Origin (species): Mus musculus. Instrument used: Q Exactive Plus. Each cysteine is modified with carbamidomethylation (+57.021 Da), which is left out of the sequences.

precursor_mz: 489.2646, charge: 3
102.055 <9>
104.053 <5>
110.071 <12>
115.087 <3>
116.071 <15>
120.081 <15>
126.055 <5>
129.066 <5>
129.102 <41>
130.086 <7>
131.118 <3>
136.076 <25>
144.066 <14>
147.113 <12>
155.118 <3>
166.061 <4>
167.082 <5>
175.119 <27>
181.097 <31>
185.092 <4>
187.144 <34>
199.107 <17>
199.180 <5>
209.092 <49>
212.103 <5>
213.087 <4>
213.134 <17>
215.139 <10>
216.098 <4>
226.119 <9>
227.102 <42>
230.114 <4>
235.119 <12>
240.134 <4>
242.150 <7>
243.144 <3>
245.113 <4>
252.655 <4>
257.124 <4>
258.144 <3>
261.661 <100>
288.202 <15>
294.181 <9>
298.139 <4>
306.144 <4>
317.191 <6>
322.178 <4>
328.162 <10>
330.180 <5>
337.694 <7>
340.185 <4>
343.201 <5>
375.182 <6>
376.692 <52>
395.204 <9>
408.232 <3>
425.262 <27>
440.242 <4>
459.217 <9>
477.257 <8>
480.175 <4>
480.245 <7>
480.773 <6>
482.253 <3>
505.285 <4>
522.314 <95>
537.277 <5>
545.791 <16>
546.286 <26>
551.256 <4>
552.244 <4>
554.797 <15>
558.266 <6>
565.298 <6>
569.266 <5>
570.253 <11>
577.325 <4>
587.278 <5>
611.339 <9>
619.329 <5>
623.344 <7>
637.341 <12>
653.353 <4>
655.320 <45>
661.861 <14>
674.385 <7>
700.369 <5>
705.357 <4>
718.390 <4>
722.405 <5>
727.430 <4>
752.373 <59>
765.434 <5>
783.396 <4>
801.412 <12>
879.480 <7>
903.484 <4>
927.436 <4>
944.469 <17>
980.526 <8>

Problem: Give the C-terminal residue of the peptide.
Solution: Arginine, symbol R.

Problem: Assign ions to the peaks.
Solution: [(261.66, "y4^2"), (522.31, "y4"), (227.10, "b2-18"), (187.14, "internal TL-28"), (175.12, "y1"), (425.26, "y3"), (546.29, "y9-17^2"), (213.13, "y3^2"), (944.47, "b8"), (545.79, "y9-18^2"), (554.80, "y9^2"), (116.07, "a1"), (288.20, "y2"), (661.86, "y11^2"), (144.07, "b1"), (110.07, "Imm-H"), (235.12, "internal PH"), (637.34, "y5"), (215.14, "internal TL"), (611.34, "y10^2"), (459.22, "internal TNKD"), (980.53, "y8"), (879.48, "y7"), (242.15, "internal LQ"), (343.20, "internal TLQ"), (619.33, "y5-18"), (765.43, "y6"), (212.10, "internal QT-18"), (440.24, "y7^2"), (340.19, "b3-18"), (230.11, "internal QT"), (216.10, "internal TN"), (505.29, "y4-17"), (185.09, "internal DP-28"), (245.11, "b2"), (653.35, "y11-17^2"), (927.44, "b8-17"), (213.09, "internal DP"), (482.25, "y8-17^2"), (243.14, "internal NK"), (408.23, "y3-17")]

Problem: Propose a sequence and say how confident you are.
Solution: (+42.01)-TTLQTNKDPHLR (99%)

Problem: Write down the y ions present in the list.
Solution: y1, y2, y3, y4, y5, y6, y7, y8, y9, y10 and y11.